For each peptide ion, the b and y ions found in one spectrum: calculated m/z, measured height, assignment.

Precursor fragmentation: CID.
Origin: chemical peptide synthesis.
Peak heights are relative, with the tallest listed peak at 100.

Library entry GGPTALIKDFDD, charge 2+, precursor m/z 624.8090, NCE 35
1115.573,6 "b11"
1037.515,4 "y9"
1000.546,45 "b10"
936.467,24 "y8"
865.430,100 "y7"
853.478,33 "b9"
752.346,94 "y6"
738.451,27 "b8"
639.262,78 "y5"
610.356,53 "b7"
596.298,76 "y11^2+"
567.787,51 "y10^2+"
558.290,100 "b11^2+"
519.261,5 "y9^2+"
511.167,26 "y4"
500.777,5 "b10^2+"
497.272,54 "b6"
468.737,3 "y8^2+"
433.219,1 "y7^2+"
427.243,2 "b9^2+"
396.140,14 "y3"
384.188,29 "b5"
376.677,1 "y6^2+"
369.729,4 "b8^2+"
313.151,7 "b4"
249.072,18 "y2"
212.103,1 "b3"

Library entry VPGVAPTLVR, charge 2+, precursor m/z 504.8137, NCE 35
909.552,2 "y9"
812.499,19 "y8"
755.477,3 "y7"
656.409,31 "y6"
585.372,25 "y5"
488.319,2 "y4"
455.279,100 "y9^2+"
424.255,7 "b5"
353.218,7 "b4"
328.708,1 "y6^2+"
293.190,2 "y5^2+"
254.150,8 "b3"
197.128,2 "b2"

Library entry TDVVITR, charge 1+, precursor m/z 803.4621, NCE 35
587.388,100 "y5"
528.303,2 "b5"
488.319,1 "y4"
415.219,4 "b4"
316.150,4 "b3"

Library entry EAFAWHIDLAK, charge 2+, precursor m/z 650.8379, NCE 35
1171.626,4 "y10"
1154.563,18 "b10"
1100.589,12 "y9"
1083.526,11 "b9"
970.442,25 "b8"
953.520,56 "y8"
882.483,92 "y7"
855.415,14 "b7"
742.331,15 "b6"
696.404,100 "y6"
605.272,15 "b5"
586.317,34 "y10^2+"
577.785,13 "b10^2+"
559.345,41 "y5"
550.798,100 "y9^2+"
542.267,8 "b9^2+"
477.264,21 "y8^2+"
446.261,25 "y4"
441.745,21 "y7^2+"
428.211,2 "b7^2+"
419.193,7 "b4"
348.706,2 "y6^2+"
348.155,16 "b3"
331.234,29 "y3"
218.150,6 "y2"
201.087,6 "b2"

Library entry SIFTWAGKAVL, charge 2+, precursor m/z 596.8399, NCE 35
1061.578,36 "b10"
992.556,5 "y9"
962.509,53 "b9"
891.472,6 "b8"
845.488,3 "y8"
763.377,2 "b7"
744.440,5 "y7"
706.356,5 "b6"
635.319,2 "b5"
558.361,11 "y6"
553.324,3 "y10^2+"
531.293,100 "b10^2+"
496.782,5 "y9^2+"
487.324,11 "y5"
481.758,36 "b9^2+"
449.239,3 "b4"
446.240,3 "b8^2+"
430.302,2 "y4"
348.192,1 "b3"
302.207,2 "y3"
279.684,1 "y6^2+"
231.170,5 "y2"
201.123,1 "b2"

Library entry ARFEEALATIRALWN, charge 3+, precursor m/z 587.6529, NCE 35
817.420,1 "b7"
814.949,27 "b14^2+"
721.909,100 "b13^2+"
665.367,5 "b12^2+"
659.362,2 "y5"
629.849,5 "b11^2+"
503.261,2 "y4"
495.256,2 "b9^2+"
444.732,1 "b8^2+"
432.224,1 "y3"
319.140,16 "y2"

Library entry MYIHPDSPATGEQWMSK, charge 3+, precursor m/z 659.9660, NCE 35
1221.557,2 "y11"
1170.525,2 "b11"
1134.525,2 "y10"
1113.503,6 "b10"
1037.472,3 "y9"
1012.456,23 "b9"
966.435,20 "y8"
923.925,8 "y16^2+"
916.393,25 "b16^2+"
872.877,44 "b15^2+"
865.387,44 "y7"
844.366,13 "b7"
842.393,19 "y15^2+"
808.366,26 "y6"
807.356,18 "b14^2+"
785.851,6 "y14^2+"
757.334,5 "b6"
717.322,11 "y13^2+"
714.317,22 "b13^2+"
679.323,22 "y5"
668.796,1 "y12^2+"
650.287,13 "b12^2+"
642.307,100 "b5"
611.282,10 "y11^2+"
585.766,22 "b11^2+"
567.766,14 "y10^2+"
557.255,27 "b10^2+"
551.265,24 "y4"
545.254,17 "b4"
519.240,2 "y9^2+"
506.731,18 "b9^2+"
483.721,43 "y8^2+"
471.213,9 "b8^2+"
433.197,8 "y7^2+"
422.687,2 "b7^2+"
408.195,4 "b3"
404.687,3 "y6^2+"
379.171,2 "b6^2+"
365.185,12 "y3"
340.165,3 "y5^2+"
295.111,8 "b2"
276.136,1 "y4^2+"
234.145,12 "y2"

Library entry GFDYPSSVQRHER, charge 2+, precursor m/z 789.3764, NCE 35
1403.634,3 "b12"
981.431,1 "b9"
687.331,2 "y11^2+"
629.818,100 "y10^2+"
548.286,3 "y9^2+"
441.220,2 "y3"
320.124,1 "b3"

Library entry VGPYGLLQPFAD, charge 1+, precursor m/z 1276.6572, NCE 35
1177.589,4 "y11"
1143.620,71 "b11"
1120.567,22 "y10"
1072.583,17 "b10"
1023.515,1 "y9"
925.514,3 "b9"
860.451,4 "y8"
828.461,100 "b8"
803.430,3 "y7"
700.403,18 "b7"
690.346,2 "y6"
587.319,9 "b6"
577.262,9 "y5"
474.235,2 "b5"
449.203,6 "y4"

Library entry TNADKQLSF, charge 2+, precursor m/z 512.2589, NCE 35
922.463,1 "y8"
858.432,84 "b8"
808.420,95 "y7"
771.400,100 "b7"
737.383,41 "y6"
658.315,16 "b6"
622.356,14 "y5"
530.257,3 "b5"
494.261,59 "y4"
461.735,6 "y8^2+"
429.719,51 "b8^2+"
404.714,4 "y7^2+"
402.162,14 "b4"
386.203,4 "b7^2+"
369.195,2 "y6^2+"
366.202,8 "y3"
329.661,1 "b6^2+"
287.135,12 "b3"
253.118,62 "y2"
216.098,36 "b2"
166.086,46 "y1"

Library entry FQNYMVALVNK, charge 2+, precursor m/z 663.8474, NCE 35
1180.582,10 "b10"
1179.619,10 "y10"
1066.539,28 "b9"
1051.560,100 "y9"
967.471,12 "b8"
937.518,27 "y8"
854.387,11 "b7"
783.349,14 "b6"
774.454,44 "y7"
684.281,10 "b5"
643.414,33 "y6"
590.313,24 "y10^2+"
553.241,19 "b4"
544.345,47 "y5"
526.284,7 "y9^2+"
473.308,25 "y4"
469.262,2 "y8^2+"
390.177,12 "b3"
387.731,2 "y7^2+"
360.224,17 "y3"
322.211,3 "y6^2+"
276.134,39 "b2"
261.156,33 "y2"